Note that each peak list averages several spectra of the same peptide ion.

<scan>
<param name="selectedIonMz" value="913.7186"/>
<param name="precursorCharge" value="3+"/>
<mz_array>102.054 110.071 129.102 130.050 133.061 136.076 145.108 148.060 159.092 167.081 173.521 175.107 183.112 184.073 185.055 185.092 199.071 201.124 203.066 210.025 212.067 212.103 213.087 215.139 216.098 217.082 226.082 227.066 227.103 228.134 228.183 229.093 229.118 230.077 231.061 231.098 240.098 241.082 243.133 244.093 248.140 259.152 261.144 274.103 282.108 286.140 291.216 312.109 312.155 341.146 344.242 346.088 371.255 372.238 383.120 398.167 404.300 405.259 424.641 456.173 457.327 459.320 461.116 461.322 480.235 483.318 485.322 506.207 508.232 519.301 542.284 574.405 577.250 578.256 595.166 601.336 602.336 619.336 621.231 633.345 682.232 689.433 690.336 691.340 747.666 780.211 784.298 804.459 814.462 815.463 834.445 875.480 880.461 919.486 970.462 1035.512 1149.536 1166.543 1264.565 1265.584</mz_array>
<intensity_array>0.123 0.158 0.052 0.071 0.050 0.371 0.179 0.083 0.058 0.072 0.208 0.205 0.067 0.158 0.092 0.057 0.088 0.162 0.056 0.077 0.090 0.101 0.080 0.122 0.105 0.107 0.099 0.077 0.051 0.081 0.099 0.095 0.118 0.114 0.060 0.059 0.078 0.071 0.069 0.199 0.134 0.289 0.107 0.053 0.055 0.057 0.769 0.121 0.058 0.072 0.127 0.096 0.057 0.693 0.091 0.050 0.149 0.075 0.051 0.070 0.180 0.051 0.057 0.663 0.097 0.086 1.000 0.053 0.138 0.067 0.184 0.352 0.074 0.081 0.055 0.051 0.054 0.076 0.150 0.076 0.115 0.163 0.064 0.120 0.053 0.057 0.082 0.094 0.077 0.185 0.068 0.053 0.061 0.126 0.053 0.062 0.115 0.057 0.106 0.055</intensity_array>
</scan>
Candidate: [+144.1021]-NILPS[+79.9663]DS[+79.9663]SEDLDDDDDDLGLK[+144.1021] [low, 45%]; alternatively [+144.1021]-NILPS[+79.9663]DSS[+79.9663]EDLDDDDDDLGLK[+144.1021] [very low, 35%]; alternatively [+144.1021]-NILPSDS[+79.9663]S[+79.9663]EDLDDDDDDLGLK[+144.1021] [very low, 20%]
Peak identities for the leading candidate: 102.054 Imm-E | 145.108 whole tag | 259.152 b1 | 286.140 int(DLG) | 291.216 y1 | 344.242 a2 | 346.088 int(DDD) | 372.238 b2 | 404.300 y2 | 457.327 a3 | 461.116 int(DDDD) | 461.322 y3 | 485.322 b3 | 574.405 y4 | 689.433 y5 | 804.459 y6 | 919.486 y7 | 1149.536 y9 | 1264.565 y10 | 1265.584 y10 13C

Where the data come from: The sample originates from Plasmodium falciparum. Fragmentation was carried out by HCD.